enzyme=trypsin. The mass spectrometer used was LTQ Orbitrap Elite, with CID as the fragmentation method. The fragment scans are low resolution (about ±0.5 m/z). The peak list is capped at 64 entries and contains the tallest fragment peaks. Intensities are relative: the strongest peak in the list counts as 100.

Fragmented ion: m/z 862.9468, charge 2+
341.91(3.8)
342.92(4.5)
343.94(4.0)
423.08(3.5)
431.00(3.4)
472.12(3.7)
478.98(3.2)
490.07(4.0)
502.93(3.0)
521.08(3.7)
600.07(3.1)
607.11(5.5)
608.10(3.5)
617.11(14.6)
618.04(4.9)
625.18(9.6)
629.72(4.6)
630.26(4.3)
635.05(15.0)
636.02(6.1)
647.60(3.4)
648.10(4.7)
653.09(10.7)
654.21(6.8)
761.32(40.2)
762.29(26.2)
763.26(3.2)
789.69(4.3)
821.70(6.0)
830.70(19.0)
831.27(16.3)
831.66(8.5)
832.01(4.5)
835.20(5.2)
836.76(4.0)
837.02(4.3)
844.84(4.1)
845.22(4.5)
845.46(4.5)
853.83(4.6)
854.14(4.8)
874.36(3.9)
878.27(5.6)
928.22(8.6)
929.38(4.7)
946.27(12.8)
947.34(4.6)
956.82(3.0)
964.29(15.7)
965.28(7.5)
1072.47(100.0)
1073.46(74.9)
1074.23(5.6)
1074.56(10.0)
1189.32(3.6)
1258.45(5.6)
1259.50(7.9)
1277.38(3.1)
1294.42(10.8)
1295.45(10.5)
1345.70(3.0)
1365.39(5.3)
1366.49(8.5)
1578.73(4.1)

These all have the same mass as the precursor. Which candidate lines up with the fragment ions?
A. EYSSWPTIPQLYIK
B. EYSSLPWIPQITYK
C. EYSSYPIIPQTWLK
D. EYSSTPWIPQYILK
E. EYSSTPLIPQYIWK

A

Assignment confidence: firm
Annotated peaks: y3 at 423.08; a5 at 625.18; y10^2 at 629.72; b5-H2O at 635.05; b5-H2O+i at 636.02; b5 at 653.09; y6 at 761.32; p-H2O^2 at 853.83; y7 at 874.36; b8-H2O at 946.27; b8-H2O+i at 947.34; b8 at 964.29; b8+i at 965.28; y9 at 1072.47; y9+i at 1073.46; b10 at 1189.32; y11 at 1345.70